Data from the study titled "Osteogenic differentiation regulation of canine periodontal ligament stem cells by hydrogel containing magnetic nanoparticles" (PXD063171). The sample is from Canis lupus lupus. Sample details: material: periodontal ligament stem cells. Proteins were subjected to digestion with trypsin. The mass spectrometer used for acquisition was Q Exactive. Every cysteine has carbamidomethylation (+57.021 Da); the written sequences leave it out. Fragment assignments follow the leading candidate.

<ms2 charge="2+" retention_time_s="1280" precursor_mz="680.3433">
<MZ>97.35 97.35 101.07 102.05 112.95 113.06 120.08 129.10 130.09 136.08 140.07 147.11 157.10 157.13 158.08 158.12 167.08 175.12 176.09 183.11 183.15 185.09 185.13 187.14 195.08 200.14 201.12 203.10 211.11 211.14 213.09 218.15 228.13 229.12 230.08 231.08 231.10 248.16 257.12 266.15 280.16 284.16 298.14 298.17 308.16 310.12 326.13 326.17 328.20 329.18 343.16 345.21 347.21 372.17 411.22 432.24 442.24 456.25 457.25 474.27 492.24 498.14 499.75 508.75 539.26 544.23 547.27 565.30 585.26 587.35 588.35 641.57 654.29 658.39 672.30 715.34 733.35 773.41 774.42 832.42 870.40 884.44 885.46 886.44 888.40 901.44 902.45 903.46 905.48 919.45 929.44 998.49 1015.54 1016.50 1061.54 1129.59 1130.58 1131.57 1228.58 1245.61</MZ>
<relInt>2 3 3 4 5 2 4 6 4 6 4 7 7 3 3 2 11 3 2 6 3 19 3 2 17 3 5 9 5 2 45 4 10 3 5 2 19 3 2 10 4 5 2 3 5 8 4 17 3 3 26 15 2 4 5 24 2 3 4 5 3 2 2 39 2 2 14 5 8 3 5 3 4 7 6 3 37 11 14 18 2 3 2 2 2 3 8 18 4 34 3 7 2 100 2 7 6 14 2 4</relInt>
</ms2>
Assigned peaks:
y9+: 1016.50
b2-H2O+: 213.09
y9++: 508.75
y6+: 733.35
y8+: 919.45
y4+: 432.24
internal PS: 185.09
b2+: 231.10
y7+: 832.42
b3-H2O+: 326.17
y3+: 345.21
y5+: 547.27
internal PS-H2O: 167.08
internal PSV-H2O: 266.15
a2+: 203.10
internal PSVWD: 585.26
internal PS-CO: 157.10
y9-H2O+: 998.49
y1+: 147.11
y10+: 1129.59
y1-H2O+: 129.10
internal PSVWDS: 672.30
internal PSV: 284.16
y10++: 565.30
a1+: 102.05
y1-NH3+: 130.09
internal LPS-H2O: 280.16
y8-H2O+: 901.44
y2+: 248.16
y6-H2O+: 715.34
internal LPS: 298.17
internal LP-CO: 183.15
y9-H2O++: 499.75
internal LP: 211.14
Candidate peptides:
1. ETLPSVWDSPTK: very strong
Modified residues: none; Monoisotopic mass: 1358.6718 Da; Precursor error: +0.2 ppm; Share of listed intensity explained: 61%; Cleavages seen: 10 of 11; From protein: Dolichyl-phosphate beta-glucosyltransferase (ALG5, A0A8C0S4S5); Taxon: Canis lupus; Precursor neutral mass: 1358.672 Da; Stretches of unproven order: E1-T2
Likely co-fragmented peptide: LNDLEDALQQAK (2+), giving y2+ 218.15, b2+ 228.13, b3+ 343.16, y4+ 474.27, y5+ 587.35, y6+ 658.39, y7+ 773.41, b8+ 884.44, y8+ 902.45, y9+ 1015.54